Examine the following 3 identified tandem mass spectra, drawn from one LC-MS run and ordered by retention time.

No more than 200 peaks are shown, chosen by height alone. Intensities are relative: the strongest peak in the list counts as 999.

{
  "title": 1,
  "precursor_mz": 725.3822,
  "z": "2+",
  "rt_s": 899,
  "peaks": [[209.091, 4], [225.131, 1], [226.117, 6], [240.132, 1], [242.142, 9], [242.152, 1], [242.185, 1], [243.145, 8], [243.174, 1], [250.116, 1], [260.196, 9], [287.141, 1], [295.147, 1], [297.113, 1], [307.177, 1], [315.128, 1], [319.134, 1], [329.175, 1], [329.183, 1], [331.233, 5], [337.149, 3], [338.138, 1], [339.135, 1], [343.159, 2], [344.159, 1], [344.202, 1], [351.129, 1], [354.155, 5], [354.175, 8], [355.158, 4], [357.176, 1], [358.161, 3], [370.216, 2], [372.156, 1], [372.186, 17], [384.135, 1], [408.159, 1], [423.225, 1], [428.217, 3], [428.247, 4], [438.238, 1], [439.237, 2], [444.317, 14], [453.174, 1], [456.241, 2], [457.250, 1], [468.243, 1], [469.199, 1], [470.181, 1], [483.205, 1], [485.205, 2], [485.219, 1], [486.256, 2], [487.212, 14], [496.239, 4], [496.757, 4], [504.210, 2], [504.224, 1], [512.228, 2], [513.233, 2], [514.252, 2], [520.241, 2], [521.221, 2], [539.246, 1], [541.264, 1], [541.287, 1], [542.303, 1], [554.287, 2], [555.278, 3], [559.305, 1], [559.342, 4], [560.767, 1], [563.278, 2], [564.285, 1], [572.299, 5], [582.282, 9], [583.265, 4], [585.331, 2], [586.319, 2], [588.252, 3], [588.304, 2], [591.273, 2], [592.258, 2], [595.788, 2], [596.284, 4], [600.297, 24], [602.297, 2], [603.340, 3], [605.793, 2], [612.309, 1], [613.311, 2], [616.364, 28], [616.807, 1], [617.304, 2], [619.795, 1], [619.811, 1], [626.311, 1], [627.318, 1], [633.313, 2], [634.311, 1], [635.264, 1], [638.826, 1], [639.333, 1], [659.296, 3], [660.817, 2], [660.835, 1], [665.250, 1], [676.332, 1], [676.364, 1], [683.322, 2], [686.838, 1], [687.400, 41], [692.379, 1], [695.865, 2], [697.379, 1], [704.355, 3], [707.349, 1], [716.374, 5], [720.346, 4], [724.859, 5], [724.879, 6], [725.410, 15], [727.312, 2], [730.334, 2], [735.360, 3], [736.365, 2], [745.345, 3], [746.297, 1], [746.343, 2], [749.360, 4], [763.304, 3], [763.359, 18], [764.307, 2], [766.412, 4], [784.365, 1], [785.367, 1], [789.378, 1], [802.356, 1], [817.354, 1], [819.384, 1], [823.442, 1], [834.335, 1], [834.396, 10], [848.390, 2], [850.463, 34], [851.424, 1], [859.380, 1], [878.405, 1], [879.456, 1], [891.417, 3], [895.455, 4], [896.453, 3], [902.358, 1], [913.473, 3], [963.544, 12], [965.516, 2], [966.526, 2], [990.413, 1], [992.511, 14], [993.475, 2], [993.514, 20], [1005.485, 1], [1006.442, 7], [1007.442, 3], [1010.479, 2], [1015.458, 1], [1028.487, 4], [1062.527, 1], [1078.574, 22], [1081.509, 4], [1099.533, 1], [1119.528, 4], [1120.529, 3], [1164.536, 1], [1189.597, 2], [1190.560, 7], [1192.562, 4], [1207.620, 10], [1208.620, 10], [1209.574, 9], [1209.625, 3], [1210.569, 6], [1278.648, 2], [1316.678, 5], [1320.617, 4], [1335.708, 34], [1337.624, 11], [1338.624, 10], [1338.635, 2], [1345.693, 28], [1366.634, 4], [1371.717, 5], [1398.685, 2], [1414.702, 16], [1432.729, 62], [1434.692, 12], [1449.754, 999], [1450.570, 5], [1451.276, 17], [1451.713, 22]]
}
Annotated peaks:
ion	m/z
b2-H2O	225.131
b2-NH3	226.117
y2-H2O	242.185
y2	260.196
y3	331.233
y7++	344.202
b3-H2O	354.175
b3	372.186
y4	444.317
b4-H2O	469.199
b4	487.212
y5	559.342
a5	572.299
b5-H2O	582.282
b5-NH3	583.265
b11++	595.788
b5	600.297
y6	616.364
y7	687.400
precursor-H2O++	716.374
a6	735.360
a6 iso1	736.365
b6-H2O	745.345
b6-H2O iso1	746.343
b6	763.359
b7	834.396
y8	850.463
b8	891.417
y9	963.544
b9	1006.442
b9 iso1	1007.442
y10	1078.574
b10	1119.528
b10 iso1	1120.529
y11-H2O	1189.597
b11	1190.560
y11	1207.620
y11 iso1	1208.620
y11 iso2	1209.625
y12	1335.708
precursor	1449.754
First choice: NKEDLYAGDLALK - 99%
Calculated monoisotopic mass: 1448.7511 Da; Matched intensity: 72%; Backbone bonds with an ion: 11 of 12

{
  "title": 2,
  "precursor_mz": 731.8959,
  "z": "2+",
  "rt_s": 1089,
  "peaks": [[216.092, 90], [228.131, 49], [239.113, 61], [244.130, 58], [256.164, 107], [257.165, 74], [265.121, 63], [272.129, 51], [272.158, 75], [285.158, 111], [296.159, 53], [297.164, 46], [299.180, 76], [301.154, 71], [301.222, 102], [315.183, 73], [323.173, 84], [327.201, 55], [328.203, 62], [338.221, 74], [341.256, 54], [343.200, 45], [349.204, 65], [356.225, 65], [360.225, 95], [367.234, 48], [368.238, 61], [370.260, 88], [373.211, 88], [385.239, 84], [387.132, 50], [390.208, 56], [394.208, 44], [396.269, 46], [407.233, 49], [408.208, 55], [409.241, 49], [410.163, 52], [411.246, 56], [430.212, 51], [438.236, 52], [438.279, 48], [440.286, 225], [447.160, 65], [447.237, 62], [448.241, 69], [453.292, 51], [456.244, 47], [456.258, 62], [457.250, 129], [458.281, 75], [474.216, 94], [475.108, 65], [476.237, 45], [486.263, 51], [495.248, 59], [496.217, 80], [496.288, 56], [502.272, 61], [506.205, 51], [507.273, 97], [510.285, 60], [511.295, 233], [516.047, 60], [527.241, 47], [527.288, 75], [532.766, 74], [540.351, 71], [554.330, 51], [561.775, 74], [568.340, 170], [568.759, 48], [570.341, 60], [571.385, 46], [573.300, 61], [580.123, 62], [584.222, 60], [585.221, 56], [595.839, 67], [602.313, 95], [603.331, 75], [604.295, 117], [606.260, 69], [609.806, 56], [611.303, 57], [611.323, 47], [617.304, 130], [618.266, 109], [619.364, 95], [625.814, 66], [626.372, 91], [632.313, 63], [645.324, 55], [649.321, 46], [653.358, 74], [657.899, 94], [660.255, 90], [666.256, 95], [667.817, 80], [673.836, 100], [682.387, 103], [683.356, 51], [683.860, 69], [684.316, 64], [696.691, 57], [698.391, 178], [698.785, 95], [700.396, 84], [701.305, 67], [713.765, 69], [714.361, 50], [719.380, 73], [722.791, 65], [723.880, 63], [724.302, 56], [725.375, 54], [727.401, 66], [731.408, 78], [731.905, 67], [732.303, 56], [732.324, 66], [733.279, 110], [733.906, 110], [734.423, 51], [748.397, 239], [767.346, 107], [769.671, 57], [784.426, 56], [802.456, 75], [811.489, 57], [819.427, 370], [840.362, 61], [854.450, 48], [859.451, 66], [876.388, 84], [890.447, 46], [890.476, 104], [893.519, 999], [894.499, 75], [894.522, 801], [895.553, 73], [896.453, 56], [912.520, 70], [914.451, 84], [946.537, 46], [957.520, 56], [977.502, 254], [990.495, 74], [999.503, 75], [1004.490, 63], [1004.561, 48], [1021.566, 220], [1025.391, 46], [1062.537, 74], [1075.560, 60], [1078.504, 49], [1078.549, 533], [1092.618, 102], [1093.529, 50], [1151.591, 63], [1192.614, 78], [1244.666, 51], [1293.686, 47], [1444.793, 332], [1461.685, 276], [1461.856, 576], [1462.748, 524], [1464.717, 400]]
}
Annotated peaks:
ion	m/z
b3	272.158
y2-H2O	315.183
b4-H2O	367.234
b4	385.239
y3-NH3	430.212
y3	447.237
y5-NH3	632.313
y5	649.321
y6	748.397
y7	819.427
y8	890.476
y9	977.502
y10	1078.549
First choice: GITITSAAVTTNWK - 90%
Calculated monoisotopic mass: 1461.7827 Da; Matched intensity: 12%; Backbone bonds with an ion: 8 of 13

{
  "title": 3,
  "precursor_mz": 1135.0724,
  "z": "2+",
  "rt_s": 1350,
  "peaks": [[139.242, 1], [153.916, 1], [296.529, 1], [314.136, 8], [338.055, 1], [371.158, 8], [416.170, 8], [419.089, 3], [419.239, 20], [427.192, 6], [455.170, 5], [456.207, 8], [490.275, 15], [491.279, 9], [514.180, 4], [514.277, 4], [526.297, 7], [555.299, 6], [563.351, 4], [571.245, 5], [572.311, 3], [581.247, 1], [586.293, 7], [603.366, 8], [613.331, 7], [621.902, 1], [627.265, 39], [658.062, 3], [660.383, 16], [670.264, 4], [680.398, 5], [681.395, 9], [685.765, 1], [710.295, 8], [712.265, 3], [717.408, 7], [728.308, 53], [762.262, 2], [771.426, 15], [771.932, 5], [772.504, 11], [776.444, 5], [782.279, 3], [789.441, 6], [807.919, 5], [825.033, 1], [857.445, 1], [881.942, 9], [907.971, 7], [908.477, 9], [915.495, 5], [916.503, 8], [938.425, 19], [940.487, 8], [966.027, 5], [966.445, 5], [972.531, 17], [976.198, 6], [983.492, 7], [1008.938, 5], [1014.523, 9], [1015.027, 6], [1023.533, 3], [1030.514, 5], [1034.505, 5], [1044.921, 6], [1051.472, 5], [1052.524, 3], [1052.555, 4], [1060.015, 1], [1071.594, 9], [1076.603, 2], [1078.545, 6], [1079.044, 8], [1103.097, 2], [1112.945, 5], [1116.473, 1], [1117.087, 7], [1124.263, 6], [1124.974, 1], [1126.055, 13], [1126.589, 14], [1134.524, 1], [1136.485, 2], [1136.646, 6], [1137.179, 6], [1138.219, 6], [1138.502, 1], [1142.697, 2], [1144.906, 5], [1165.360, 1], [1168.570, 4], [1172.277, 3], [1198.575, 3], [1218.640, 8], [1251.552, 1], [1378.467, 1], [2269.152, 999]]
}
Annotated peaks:
ion	m/z
y3	419.239
y4	490.275
y4 iso1	491.279
y5	603.366
b6	627.265
y6	660.383
b7-H2O	710.295
b7	728.308
y15++	771.426
y15++ iso1	771.932
y18++	907.971
y18++ iso1	908.477
y9	915.495
y10	972.531
y11	1071.594
y21++	1078.545
y21++ iso1	1079.044
precursor-H2O++	1126.055
b11	1198.575
y12	1218.640
precursor	2269.152
First choice: LPEDGDTPIIM[+15.9949]VGPGTGIAPFR - 90%
Calculated monoisotopic mass: 2268.1460 Da; Matched intensity: 78%; Backbone bonds with an ion: 12 of 21

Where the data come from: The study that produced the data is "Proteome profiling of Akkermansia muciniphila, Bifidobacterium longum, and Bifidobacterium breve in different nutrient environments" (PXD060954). Origin (species): Akkermansia muciniphila ATCC BAA-835. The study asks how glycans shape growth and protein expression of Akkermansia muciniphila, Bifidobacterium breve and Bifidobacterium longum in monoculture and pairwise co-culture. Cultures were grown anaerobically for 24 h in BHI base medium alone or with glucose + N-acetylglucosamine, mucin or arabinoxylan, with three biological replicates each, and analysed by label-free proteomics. Conditions of this sample: strain: ATCC BAA-835; treatment: monoculture; medium: BHI base medium; material: cell pellet; time: 24 h. Cleavage enzyme: trypsin. MS used: timsTOF Pro.